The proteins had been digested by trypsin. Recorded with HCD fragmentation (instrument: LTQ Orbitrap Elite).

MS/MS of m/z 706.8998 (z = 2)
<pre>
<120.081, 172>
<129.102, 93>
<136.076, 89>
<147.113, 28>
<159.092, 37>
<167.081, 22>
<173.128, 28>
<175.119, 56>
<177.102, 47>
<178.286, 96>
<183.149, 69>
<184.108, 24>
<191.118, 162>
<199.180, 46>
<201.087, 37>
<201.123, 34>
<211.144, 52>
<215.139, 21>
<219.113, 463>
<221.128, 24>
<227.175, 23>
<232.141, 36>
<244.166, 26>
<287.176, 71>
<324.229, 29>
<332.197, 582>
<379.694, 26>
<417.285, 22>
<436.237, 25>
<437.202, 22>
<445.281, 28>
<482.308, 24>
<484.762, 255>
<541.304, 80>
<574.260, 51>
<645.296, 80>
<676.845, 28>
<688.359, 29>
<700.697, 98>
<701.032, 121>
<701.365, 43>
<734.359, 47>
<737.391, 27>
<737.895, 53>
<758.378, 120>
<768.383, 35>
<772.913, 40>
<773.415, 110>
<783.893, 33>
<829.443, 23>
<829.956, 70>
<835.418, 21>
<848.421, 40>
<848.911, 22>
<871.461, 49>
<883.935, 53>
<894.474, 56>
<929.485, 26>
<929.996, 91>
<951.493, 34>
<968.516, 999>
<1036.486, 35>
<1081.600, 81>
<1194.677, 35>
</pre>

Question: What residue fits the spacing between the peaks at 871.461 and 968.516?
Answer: A gap of 97.055 fits proline (P), residue mass 97.053.

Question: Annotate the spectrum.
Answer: y1 175.119; y3 437.202; y4 574.260; y5 645.296; y6 758.378; y6++ 379.694; y7 871.461; y7++ 436.237; y8 968.516; y8++ 484.762; y9 1081.600; y9++ 541.304; y10 1194.677; b2 219.113; b3 332.197; b4 445.281; y8-NH3 951.493; a2 191.118; a4 417.285; internal LP-CO 183.149; internal LL-CO 199.180; internal LP 211.144; internal LL 227.175; internal LLP 324.229; F immonium 120.081

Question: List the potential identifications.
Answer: AFLLPILAHMMR (0.99)